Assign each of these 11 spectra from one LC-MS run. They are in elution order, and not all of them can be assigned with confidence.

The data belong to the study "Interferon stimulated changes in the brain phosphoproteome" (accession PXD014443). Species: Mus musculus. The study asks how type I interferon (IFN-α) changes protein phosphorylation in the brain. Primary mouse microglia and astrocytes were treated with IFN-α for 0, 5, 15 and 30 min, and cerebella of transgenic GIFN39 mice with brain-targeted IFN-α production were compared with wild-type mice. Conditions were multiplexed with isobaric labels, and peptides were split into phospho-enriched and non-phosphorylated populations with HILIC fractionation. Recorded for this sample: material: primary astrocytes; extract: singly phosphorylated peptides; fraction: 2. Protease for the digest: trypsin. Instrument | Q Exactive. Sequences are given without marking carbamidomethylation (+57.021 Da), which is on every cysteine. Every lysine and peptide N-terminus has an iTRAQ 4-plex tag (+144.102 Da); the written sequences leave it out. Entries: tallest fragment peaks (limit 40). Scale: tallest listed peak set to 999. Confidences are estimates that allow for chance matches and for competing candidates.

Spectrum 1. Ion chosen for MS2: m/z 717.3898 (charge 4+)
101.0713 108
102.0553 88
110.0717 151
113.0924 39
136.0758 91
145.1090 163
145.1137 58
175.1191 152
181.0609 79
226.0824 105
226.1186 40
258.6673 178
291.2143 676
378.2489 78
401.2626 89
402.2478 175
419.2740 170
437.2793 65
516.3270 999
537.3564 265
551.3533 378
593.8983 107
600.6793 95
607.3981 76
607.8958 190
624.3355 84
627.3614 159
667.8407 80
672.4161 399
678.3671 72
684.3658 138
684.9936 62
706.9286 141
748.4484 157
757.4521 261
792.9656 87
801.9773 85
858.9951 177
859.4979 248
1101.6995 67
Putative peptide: DKKSPLIESTANM(+15.99)ENNQPQK picked at isotope +2
Confidence: leaning
Runners-up: DKKSPLIESTANM(+15.99)ENN(+0.98)QPQK picked at isotope +1, doubtful
The extra dalton could be deamidation or an isotope peak.
Neutral mass: 2865.530 Da (M+2 peak)
Identified fragments (top candidate): 291.21 is y1, 419.27 is y2, 516.33 is y3, 258.67 is y3²⁺, 1101.70 is b6, 551.35 is b6²⁺, 607.90 is b7²⁺, 672.42 is b8²⁺, 801.98 is b11²⁺, 859.00 is b12²⁺, 401.26 is y2-H2O, 402.25 is y2-NH3, 627.36 is y4-NH3, 437.28 is b4-H2O²⁺, 706.93 is b9-H2O²⁺, 757.45 is b10-H2O²⁺, 792.97 is b11-H2O²⁺, 226.12 is internal QP, 101.07 is Q immonium, 102.06 is E immonium, 145.11 is intact tag, 859.50 is b12²⁺ 13C

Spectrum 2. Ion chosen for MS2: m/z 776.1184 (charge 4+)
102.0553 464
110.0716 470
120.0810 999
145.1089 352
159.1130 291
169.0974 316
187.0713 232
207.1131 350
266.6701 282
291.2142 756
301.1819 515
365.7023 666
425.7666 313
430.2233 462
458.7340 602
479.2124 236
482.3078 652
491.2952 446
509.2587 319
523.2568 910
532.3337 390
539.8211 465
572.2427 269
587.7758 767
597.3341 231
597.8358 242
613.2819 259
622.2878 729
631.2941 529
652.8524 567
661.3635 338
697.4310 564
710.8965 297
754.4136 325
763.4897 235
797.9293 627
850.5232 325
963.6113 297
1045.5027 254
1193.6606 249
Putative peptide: KDS(+79.97)EEGEESFSSVQDDLSKAEK picked at isotope +1
Confidence: confident
Share of listed intensity explained: 81%
Neutral mass: 3100.444 Da (M+1 peak)
Order not shown by the fragments: K1-D2, S3-E5, G6-E7, E8-F10, A20-E21
Identified fragments: 291.21 is y1, 491.30 is y3, 763.49 is y4, 850.52 is y5, 425.77 is y5²⁺, 963.61 is y6, 482.31 is y6²⁺, 539.82 is y7²⁺, 1193.66 is y8, 597.33 is y8²⁺, 661.36 is y9²⁺, 710.90 is y10²⁺, 754.41 is y11²⁺, 797.93 is y12²⁺, 532.33 is b2, 266.67 is b2²⁺, 479.21 is b5²⁺, 572.24 is b7²⁺, 652.85 is y9-NH3²⁺, 301.18 is b3-H3PO4²⁺, 365.70 is b4-H3PO4²⁺, 430.22 is b5-H3PO4²⁺, 458.73 is b6-H3PO4²⁺, 1045.50 is b7-H3PO4, 523.26 is b7-H3PO4²⁺, 587.78 is b8-H3PO4²⁺, 631.29 is b9-H3PO4²⁺, 187.07 is internal EG, 102.06 is E immonium, 120.08 is F immonium, 145.11 is intact tag, 597.84 is y8²⁺ 13C

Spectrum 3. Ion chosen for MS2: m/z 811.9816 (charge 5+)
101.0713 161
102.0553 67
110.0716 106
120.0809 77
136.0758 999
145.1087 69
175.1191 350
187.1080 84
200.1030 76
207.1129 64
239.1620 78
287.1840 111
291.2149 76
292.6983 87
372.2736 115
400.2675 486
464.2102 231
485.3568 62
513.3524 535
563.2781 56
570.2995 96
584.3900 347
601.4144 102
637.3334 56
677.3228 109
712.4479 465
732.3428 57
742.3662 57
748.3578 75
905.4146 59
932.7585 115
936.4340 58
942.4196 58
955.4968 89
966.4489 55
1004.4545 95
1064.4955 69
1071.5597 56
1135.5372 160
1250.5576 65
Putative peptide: AALLAQYADVT(+79.97)DEEDEADKKDDAGASTANVSSDR picked at isotope +2
Confidence: tentative
Runners-up: AALLAQY(+79.97)ADVTDEEDEADKKDDAGASTANVSSDR picked at isotope +2, tentative
Same sequence; the site is what is uncertain.
Neutral mass: 4054.872 Da (M+2 peak)
Identified fragments (top candidate): 175.12 is y1, 464.21 is y4, 563.28 is y5, 677.32 is y6, 748.36 is y7, 936.43 is y9, 1064.50 is y11, 1135.54 is y12, 1250.56 is y13, 955.50 is y16²⁺, 637.33 is y16³⁺, 742.37 is y19³⁺, 287.18 is b2, 400.27 is b3, 513.35 is b4, 584.39 is b5, 712.45 is b6, 372.27 is a3, 485.36 is a4, 187.11 is internal VS, 200.10 is internal AQ, 101.07 is Q immonium, 102.06 is E immonium, 136.08 is Y immonium, 145.11 is intact tag

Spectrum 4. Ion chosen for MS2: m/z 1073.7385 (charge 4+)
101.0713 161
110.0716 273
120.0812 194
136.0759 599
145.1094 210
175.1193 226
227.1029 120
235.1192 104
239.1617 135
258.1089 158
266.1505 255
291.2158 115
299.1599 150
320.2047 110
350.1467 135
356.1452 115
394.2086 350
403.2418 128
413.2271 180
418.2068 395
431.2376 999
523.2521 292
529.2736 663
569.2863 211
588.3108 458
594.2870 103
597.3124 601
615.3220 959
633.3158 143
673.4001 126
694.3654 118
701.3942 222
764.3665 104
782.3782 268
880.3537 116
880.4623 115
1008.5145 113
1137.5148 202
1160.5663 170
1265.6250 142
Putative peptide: ASQPSPPAQEAGYSTLAQSYTPDHPSELPEEPSS(+79.97)PQER picked at isotope +2
Confidence: tentative
Runners-up: ASQPSPPAQEAGYSTLAQSYTPDHPSELPEEPS(+79.97)SPQER picked at isotope +2, doubtful
Same sequence; the site is what is uncertain.
Neutral mass: 4290.925 Da (M+2 peak)
Identified fragments (top candidate): 175.12 is y1, 529.27 is y4, 880.35 is y7, 431.24 is b3, 615.32 is b5, 880.46 is b8, 1008.51 is b9, 1265.63 is b12, 782.38 is y7-H3PO4, 413.23 is b3-H2O, 597.31 is b5-H2O, 694.37 is b6-H2O, 403.24 is a3, 227.10 is internal PE, 235.12 is internal HP, 258.11 is internal QE, 266.15 is internal PPA, 350.15 is internal PDH, 356.15 is internal PEE, 394.21 is internal PPAQ, 523.25 is internal PPAQE, 594.29 is internal PPAQEA, 101.07 is Q immonium, 110.07 is H immonium, 136.08 is Y immonium, 145.11 is intact tag

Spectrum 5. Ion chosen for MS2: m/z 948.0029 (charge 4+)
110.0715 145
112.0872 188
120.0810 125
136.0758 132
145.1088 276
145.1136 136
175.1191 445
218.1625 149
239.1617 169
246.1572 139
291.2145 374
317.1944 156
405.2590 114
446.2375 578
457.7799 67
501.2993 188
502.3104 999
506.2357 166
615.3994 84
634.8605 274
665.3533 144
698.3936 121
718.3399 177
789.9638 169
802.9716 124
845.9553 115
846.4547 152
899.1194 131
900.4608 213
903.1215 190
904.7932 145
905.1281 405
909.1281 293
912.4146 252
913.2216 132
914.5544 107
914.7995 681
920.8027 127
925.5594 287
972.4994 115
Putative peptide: TAEPVKSPTS(+79.97)PTQNLFPASKTS(+79.97)PVNLPNK picked at isotope +2
Confidence: tentative
Runners-up: TAEPVKS(+79.97)PTSPTQNLFPASKTS(+79.97)PVNLPNK picked at isotope +2, doubtful; TAEPVKSPTS(+79.97)PTQNLFPAS(+79.97)KTSPVNLPNK picked at isotope +2, doubtful; TAEPVKSPTS(+79.97)PTQNLFPASKT(+79.97)SPVNLPNK picked at isotope +2, doubtful
Same sequence; the site is what is uncertain.
Neutral mass: 3787.982 Da (M+2 peak)
Identified fragments (top candidate): 291.21 is y1, 405.26 is y2, 502.31 is y3, 615.40 is y4, 925.56 is y7, 246.16 is b1, 317.19 is b2, 446.24 is b3, 914.55 is b6, 457.78 is b6²⁺, 501.30 is b7²⁺, 634.86 is b10-H3PO4²⁺, 218.16 is a1, 120.08 is F immonium, 145.11 is intact tag

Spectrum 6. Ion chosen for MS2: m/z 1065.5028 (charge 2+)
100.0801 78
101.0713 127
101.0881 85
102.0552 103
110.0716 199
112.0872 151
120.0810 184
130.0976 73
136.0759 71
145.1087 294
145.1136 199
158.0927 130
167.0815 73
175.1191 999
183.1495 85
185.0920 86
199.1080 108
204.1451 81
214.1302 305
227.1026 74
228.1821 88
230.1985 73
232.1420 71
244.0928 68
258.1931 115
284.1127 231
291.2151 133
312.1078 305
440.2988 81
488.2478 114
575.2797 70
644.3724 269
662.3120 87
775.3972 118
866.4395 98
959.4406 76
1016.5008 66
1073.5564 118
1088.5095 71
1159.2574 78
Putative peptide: LLS(+79.97)SSDDDANILSSPTDR
Confidence: leaning
Runners-up: LLSSS(+79.97)DDDANILSSPTDR, doubtful; LLSS(+79.97)SDDDANILSSPTDR, doubtful
Same sequence; the site is what is uncertain.
Neutral mass: 2128.991 Da
Identified fragments (top candidate): 175.12 is y1, 488.25 is y4, 575.28 is y5, 662.31 is y6, 775.40 is y7, 1073.56 is y10, 258.19 is b1, 158.09 is y1-NH3, 440.30 is b3-H3PO4, 959.44 is b8-H3PO4, 230.20 is a1, 1016.50 is parent-H3PO4²⁺, 112.09 is R-NH3 immonium, 145.11 is intact tag

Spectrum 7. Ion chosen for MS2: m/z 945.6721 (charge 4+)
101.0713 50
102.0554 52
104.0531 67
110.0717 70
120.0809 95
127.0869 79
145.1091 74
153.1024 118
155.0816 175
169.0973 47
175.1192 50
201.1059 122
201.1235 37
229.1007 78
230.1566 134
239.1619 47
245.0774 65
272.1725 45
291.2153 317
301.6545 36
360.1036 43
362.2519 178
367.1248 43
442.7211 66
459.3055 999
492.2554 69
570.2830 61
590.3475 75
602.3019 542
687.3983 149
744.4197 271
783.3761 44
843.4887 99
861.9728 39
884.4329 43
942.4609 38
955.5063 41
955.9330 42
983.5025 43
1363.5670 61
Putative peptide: GREDPGQVSSFFNSEEAES(+79.97)GEDEDIVGPMPAK picked at isotope +1
Confidence: leaning
Runners-up: GREDPGQVSS(+79.97)FFNSEEAESGEDEDIVGPMPAK picked at isotope +1, doubtful
Same sequence; the site is what is uncertain.
Neutral mass: 3778.659 Da (M+1 peak)
Identified fragments (top candidate): 291.22 is y1, 362.25 is y2, 459.31 is y3, 230.16 is y3²⁺, 590.35 is y4, 687.40 is y5, 744.42 is y6, 843.49 is y7, 602.30 is b4, 301.65 is b4²⁺, 884.43 is b7, 442.72 is b7²⁺, 983.50 is b8, 492.26 is b8²⁺, 783.38 is b13²⁺, 955.93 is b16²⁺, 570.28 is b10-H2O²⁺, 955.51 is a8, 127.09 is internal PG-CO, 155.08 is internal PG, 169.10 is internal PA, 201.11 is internal PM-CO, 229.10 is internal PM, 245.08 is internal ED, 360.10 is internal DED, 101.07 is Q immonium, 102.06 is E immonium, 104.05 is M immonium, 120.08 is F immonium, 145.11 is intact tag

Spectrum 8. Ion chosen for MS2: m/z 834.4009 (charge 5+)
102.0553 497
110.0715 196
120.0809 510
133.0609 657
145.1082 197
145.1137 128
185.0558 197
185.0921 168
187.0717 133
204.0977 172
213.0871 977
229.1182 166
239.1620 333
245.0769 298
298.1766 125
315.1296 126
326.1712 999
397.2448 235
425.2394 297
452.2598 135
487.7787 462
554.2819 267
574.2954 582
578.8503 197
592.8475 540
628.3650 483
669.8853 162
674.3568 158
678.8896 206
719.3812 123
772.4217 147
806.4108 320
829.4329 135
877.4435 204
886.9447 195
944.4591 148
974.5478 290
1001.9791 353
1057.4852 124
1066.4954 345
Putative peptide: QSVDGKAPLATGEDDDDEVPDLVENFDEASKNEAN picked at isotope +2
Confidence: leaning
Runners-up: QSVDGKAPLATGEDDDDEVPDLVEN(+0.98)FDEASKNEAN picked at isotope +1, doubtful
The extra dalton could be deamidation or an isotope peak.
Neutral mass: 4166.968 Da (M+2 peak)
Identified fragments (top candidate): 133.06 is y1, 204.10 is y2, 719.38 is y5, 806.41 is y6, 877.44 is y7, 574.30 is b4, 452.26 is b6²⁺, 974.55 is b7, 487.78 is b7²⁺, 592.85 is b9²⁺, 628.37 is b10²⁺, 678.89 is b11²⁺, 829.43 is b14²⁺, 886.94 is b15²⁺, 944.46 is b16²⁺, 1001.98 is b17²⁺, 1066.50 is b18²⁺, 187.07 is y2-NH3, 315.13 is y3-H2O, 669.89 is b11-H2O²⁺, 1057.49 is b18-H2O²⁺, 185.09 is internal PD-CO, 213.09 is internal PD, 229.12 is internal EV, 245.08 is internal ED, 326.17 is internal EVP, 425.24 is internal VPDL, 554.28 is internal PDLVE, 102.06 is E immonium, 120.08 is F immonium, 145.11 is intact tag

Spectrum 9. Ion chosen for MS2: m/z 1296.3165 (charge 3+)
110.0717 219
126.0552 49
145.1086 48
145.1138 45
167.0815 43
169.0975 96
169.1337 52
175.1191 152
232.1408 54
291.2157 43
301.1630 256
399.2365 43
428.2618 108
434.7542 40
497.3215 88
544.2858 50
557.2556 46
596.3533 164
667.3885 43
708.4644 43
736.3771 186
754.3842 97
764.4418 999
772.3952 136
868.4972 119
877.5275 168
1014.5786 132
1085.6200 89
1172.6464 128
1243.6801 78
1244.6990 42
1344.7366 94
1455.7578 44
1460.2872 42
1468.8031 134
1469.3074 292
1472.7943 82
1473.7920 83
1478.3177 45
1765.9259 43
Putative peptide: SSPQLDPLRKS(+79.97)PT(+79.97)MEQAVQTASAHLPAPAPVGR picked at isotope +1
Confidence: fairly confident
Runners-up: SS(+79.97)PQLDPLRKS(+79.97)PTMEQAVQTASAHLPAPAPVGR picked at isotope +1, doubtful
Same sequence; the site is what is uncertain.
Share of listed intensity explained: 70%
Neutral mass: 3885.928 Da (M+1 peak)
Order not shown by the fragments: S2-Q4, L5-D6, P7-V18, P28-A29, P30-G32
Identified fragments (top candidate): 175.12 is y1, 428.26 is y4, 596.35 is y6, 667.39 is y7, 764.44 is y8, 877.53 is y9, 1014.58 is y10, 1085.62 is y11, 1172.65 is y12, 1243.68 is y13, 1344.74 is y14, 1472.79 is y15, 232.14 is b1, 544.29 is b4, 772.40 is b6, 1455.76 is y15-NH3, 301.16 is b2-H2O, 754.38 is b6-H2O, 169.10 is internal PA, 110.07 is H immonium, 145.11 is intact tag, 1473.79 is y15 13C

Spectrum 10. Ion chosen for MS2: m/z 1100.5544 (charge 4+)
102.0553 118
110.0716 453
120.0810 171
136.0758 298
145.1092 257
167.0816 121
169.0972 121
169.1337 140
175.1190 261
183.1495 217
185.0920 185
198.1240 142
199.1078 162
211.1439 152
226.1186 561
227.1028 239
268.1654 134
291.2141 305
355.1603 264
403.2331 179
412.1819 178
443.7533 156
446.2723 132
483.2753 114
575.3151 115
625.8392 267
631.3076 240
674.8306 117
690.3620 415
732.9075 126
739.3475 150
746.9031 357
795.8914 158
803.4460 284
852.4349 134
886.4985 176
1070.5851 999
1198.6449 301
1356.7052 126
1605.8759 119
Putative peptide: GVHKEGS(+79.97)LGDELLPLGYAEPEPQEGASAGAPSPTLELASR picked at isotope +1
Confidence: fairly confident
Share of listed intensity explained: 90%
Neutral mass: 4398.188 Da (M+1 peak)
Order not shown by the fragments: G1-D10, P14-A26, S27-A28, G29-A30, P31-S32, P33-L35, L37-S39
Identified fragments: 175.12 is y1, 446.27 is y4, 575.32 is y5, 886.50 is y8, 443.75 is y8²⁺, 1070.59 is y10, 1198.64 is y12, 1356.71 is y14, 674.83 is b10²⁺, 739.35 is b11²⁺, 795.89 is b12²⁺, 852.43 is b13²⁺, 483.28 is b7-H3PO4²⁺, 625.84 is b10-H3PO4²⁺, 690.36 is b11-H3PO4²⁺, 746.90 is b12-H3PO4²⁺, 1605.88 is b13-H3PO4, 803.45 is b13-H3PO4²⁺, 167.08 is internal PS-H2O, 169.10 is internal AP, 183.15 is internal LP-CO, 185.09 is internal PS, 198.12 is internal PQ-CO, 199.11 is internal PT, 211.14 is internal LP, 226.12 is internal PQ, 227.10 is internal EP, 268.17 is internal PLG, 355.16 is internal EPQ, 412.18 is internal PQEG, 631.31 is internal PLGYAE, 102.06 is E immonium, 110.07 is H immonium, 136.08 is Y immonium, 145.11 is intact tag

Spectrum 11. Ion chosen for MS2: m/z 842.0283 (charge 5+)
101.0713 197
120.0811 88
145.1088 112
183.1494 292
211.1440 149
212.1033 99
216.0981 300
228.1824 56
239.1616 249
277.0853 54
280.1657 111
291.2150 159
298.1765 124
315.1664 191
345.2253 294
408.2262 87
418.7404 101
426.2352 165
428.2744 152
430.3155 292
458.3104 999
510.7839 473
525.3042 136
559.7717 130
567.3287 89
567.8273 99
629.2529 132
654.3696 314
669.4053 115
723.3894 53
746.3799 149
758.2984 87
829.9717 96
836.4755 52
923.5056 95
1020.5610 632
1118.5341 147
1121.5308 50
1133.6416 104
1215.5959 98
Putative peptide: SLLPNSSQDELM(+15.99)EVEKSEQPLSQVLPSLS(+79.97)PEHK picked at isotope +2
Confidence: fairly confident
Share of listed intensity explained: 88%
Neutral mass: 4205.105 Da (M+2 peak)
Order not shown by the fragments: S1-L2, P4-N5, S6-E10, L11-L25, P26-S29, P30-E31
Identified fragments: 291.22 is y1, 428.27 is y2, 654.37 is y4, 1118.53 is y8, 559.77 is y8²⁺, 345.23 is b2, 458.31 is b3, 669.41 is b5, 1215.60 is b10, 723.39 is y5-H3PO4, 836.48 is y6-H3PO4, 418.74 is y6-H3PO4²⁺, 923.51 is y7-H3PO4, 1020.56 is y8-H3PO4, 510.78 is y8-H3PO4²⁺, 1133.64 is y9-H3PO4, 567.33 is y9-H3PO4²⁺, 430.32 is a3, 183.15 is internal LP-CO, 211.14 is internal LP, 212.10 is internal PN, 216.10 is internal SQ, 277.09 is internal M(+15.99)E, 280.17 is internal PLS-H2O, 298.18 is internal PLS, 315.17 is internal SQV, 426.24 is internal QPLS, 525.30 is internal PLSQV, 629.25 is internal PNSSQD, 101.07 is Q immonium, 145.11 is intact tag, 567.83 is y9-H3PO4²⁺ 13C